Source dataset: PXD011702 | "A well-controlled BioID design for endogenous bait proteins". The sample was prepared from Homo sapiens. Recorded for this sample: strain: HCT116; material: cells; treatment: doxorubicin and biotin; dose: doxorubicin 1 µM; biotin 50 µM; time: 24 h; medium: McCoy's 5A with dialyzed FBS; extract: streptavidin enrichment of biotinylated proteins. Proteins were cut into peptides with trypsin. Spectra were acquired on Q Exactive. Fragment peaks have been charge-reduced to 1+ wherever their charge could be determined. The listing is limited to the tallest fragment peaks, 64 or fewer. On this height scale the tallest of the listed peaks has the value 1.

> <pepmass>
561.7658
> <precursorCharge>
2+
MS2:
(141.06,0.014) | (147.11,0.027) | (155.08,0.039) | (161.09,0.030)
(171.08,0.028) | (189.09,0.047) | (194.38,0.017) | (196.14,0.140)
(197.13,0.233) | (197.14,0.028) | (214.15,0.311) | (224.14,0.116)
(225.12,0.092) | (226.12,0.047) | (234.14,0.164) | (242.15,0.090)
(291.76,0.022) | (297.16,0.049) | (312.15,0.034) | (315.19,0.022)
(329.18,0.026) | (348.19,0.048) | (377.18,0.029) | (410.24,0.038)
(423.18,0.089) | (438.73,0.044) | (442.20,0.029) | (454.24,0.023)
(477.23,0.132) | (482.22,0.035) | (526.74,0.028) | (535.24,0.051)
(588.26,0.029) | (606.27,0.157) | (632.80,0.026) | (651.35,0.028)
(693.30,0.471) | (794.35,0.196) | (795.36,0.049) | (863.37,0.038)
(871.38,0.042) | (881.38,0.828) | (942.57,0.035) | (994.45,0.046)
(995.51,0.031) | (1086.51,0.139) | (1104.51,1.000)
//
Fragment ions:
147.11 y1
234.14 y2
348.19 y3
477.23 y4
606.27 y5
693.30 y6
794.35 y7
881.38 y8
242.15 b2
329.18 b3
588.26 y5-H2O
863.37 y8-H2O
224.14 b2-H2O
225.12 b2-NH3
312.15 b3-NH3
871.38 b8-H2O
214.15 a2
161.09 internal ST-CO
171.08 internal ST-H2O
189.09 internal ST
Candidate sequences: {"QLSTSEENSK": "99%"}
Mods: none; Calculated monoisotopic mass: 1121.5200 Da; Precursor mass error: -2.7 ppm; Intensity explained: 55%; Bonds covered: 8 of 9; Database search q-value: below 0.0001; Protein's organism: Bos taurus; Measured neutral mass: 1121.517 Da